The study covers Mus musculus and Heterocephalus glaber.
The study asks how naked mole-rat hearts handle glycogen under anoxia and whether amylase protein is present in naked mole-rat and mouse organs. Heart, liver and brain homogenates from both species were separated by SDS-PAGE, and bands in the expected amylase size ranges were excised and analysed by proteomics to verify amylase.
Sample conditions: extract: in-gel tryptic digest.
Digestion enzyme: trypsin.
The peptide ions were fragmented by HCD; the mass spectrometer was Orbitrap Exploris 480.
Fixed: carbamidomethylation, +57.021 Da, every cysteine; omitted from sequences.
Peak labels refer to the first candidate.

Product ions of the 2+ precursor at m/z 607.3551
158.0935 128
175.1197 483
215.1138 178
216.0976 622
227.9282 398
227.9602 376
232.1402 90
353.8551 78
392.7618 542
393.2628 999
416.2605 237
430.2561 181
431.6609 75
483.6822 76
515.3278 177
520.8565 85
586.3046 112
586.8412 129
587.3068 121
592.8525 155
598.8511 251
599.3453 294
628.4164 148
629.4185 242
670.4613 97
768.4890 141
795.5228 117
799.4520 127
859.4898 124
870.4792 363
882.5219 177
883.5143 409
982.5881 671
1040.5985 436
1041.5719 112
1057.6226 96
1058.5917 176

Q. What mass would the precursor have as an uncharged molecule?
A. M = (m/z − 1.00728) × 2 = 1212.696 Da.

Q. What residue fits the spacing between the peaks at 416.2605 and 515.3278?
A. The gap amounts to 99.0673; the matching residue is valine (V) at residue mass 99.0684.

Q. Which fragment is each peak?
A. 175.1197 y1, 232.1402 y2, 416.2605 y4, 515.3278 y5, 628.4164 y6, 392.7618 y7(2+), 216.0976 b2, 586.3046 b5, 158.0935 y1-NH3, 215.1138 y2-NH3, 882.5219 y8-NH3, 598.8511 prec-NH3(2+)

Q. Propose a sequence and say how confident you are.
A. SQVDRLVALGR (0.99)

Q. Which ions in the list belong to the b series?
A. b2 and b5.

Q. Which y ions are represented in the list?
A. y1, y2, y4, y5, y6 and y7.

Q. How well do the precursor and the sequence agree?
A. m/z (calc) = 607.3542; error = +1.5 ppm.